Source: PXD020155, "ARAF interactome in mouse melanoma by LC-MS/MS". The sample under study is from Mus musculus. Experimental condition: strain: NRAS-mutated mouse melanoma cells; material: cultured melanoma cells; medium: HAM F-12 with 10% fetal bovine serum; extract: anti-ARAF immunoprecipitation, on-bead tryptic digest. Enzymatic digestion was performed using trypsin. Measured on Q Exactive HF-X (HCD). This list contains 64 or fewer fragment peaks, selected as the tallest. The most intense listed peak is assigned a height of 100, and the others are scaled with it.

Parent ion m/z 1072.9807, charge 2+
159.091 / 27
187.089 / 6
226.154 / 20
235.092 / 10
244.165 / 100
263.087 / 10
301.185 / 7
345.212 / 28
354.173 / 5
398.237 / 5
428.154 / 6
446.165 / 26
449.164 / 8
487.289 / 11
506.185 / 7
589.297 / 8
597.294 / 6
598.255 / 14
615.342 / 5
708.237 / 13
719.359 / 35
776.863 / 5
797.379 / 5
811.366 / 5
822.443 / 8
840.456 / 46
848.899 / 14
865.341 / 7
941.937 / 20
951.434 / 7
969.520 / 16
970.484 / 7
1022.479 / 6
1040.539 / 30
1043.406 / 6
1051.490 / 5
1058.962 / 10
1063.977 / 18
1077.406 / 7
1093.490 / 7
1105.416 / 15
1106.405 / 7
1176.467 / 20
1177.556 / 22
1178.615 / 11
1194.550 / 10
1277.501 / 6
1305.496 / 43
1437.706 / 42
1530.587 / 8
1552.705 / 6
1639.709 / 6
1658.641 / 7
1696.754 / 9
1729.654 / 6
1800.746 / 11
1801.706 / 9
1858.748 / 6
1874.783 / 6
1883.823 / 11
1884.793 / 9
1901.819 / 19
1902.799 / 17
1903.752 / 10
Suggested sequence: MMWGSDPYHAEPQQAATPK, 0.99
Elemental formula: C94H137N25O29S2 | Monoisotopic mass: 2143.9455 Da | Backbone bonds with an ion: 14 of 18 | Organism: Mus musculus | Measured neutral mass: 2143.947 Da | Order not shown by the fragments: P7-Y8, P12-Q13, P18-K19
Ion assignments: y(2) 244.165 | y(3) 345.212 | y(5) 487.289 | y(6) 615.342 | y(8) 840.456 | y(10) 1040.539 | y(11)++ 589.297 | y(13) 1437.706 | y(13)++ 719.359 | y(14)++ 776.863 | y(16)++ 848.899 | y(17)++ 941.937 | b(2) 263.087 | b(3) 449.164 | b(4) 506.185 | b(6) 708.237 | b(9) 1105.416 | b(10) 1176.467 | b(11) 1305.496 | b(13) 1530.587 | b(14) 1658.641 | b(15)++ 865.341 | b(16) 1800.746 | b(17) 1901.819 | y(2)-H2O 226.154 | y(4)-H2O 398.237 | y(8)-H2O 822.443 | b(17)-NH3 1884.793 | a(2) 235.092 | a(11) 1277.501 | parent-H2O++ 1063.977 | int PQQ 354.173 | int WGSD 446.165 | int PQQAAT 597.294 | int PYHAE 598.255 | immonium W 159.091